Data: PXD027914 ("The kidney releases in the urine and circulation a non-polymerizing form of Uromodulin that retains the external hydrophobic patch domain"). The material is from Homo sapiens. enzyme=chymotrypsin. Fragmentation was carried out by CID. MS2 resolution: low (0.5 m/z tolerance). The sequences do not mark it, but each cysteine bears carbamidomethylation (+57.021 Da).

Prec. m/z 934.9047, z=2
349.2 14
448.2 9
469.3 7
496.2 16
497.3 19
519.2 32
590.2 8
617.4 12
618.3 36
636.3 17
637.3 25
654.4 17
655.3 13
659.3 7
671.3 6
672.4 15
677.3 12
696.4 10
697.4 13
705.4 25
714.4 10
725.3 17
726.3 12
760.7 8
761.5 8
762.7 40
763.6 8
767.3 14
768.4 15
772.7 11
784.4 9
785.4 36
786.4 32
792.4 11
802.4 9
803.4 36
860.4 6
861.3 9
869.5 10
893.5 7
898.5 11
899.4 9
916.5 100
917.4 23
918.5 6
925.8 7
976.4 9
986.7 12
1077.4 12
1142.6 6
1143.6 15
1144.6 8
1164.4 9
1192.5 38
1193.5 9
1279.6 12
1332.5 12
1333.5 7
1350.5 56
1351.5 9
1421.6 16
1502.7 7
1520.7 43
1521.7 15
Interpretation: VSCENSPSDTSSVAVGCL (very strong)
Mods: only the fixed ones
Chemical formula: C73H121N21O32S2
Calculated mass: 1867.7928 Da
Protein match: Immunoglobulin heavy constant mu (IGHM, P01871)
Organism: Homo sapiens
Neutral mass: 1867.795 Da
Peaks accounted for:
b13	1350.5
b15	1520.7
y12	1192.5
y6	618.3
y5	519.2
y7	705.4
b14	1421.6
b15 M+1	1521.7
y3	349.2
b10	1077.4
b6	677.3
y13	1279.6
b13-H2O	1332.5
y8	792.4
b11	1164.4
y12 M+1	1193.5
b9	976.4
b8	861.3
b13 M+1	1351.5
y4	448.2
b5	590.2
b6-H2O	659.3
precursor-H2O^2	925.8
y9	893.5
b15-H2O	1502.7